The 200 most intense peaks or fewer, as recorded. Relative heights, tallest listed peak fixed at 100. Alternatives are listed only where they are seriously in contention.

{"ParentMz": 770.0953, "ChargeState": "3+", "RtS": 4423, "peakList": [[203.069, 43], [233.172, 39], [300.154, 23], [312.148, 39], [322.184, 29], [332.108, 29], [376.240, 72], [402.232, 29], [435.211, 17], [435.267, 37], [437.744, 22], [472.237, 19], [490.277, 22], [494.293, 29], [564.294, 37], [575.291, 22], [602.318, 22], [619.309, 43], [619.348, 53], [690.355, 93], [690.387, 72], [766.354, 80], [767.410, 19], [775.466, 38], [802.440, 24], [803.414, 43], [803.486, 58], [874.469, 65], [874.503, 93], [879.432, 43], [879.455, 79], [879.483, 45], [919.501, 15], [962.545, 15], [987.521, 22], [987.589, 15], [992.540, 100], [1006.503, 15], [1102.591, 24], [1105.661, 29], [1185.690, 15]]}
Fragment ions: 322.184 = y2 +FR, 435.267 = y3 +L, 879.455 = y7, 992.540 = y8 +L, 874.503 = b6, 987.589 = b7 +I, 1102.591 = b8 +D, 602.318 = b3-NH3, 300.154 = int(AID), 332.108 = int(SDE)
Proposed sequence: [iTRAQ8plex]-ANEALAIDTLLISDELFR
Assignment confidence: 90%
Other candidates: none close
Modifications: an iTRAQ 8-plex tag on the N-terminus
Chemical formula: C96[13C]7H170N25[15N]O33
Precursor mass error: +0.5 ppm
Matched intensity: 28%
Bonds covered: 7 of 17
Source protein: Protein pelota homolog (Pelo, Q5XIP1)
Protein positions: 302-319
Measured neutral mass: 2307.264 Da

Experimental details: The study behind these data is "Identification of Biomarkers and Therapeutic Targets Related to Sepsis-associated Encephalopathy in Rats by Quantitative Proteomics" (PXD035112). The sample was sourced from Rattus norvegicus. Experimental condition: strain: Sprague-Dawley; material: whole brain tissue; time: 24 h after surgery; mixed groups: cecal ligation and puncture sepsis and sham surgery. Enzymatic digestion was performed using trypsin. Spectrometer: TripleTOF 5600.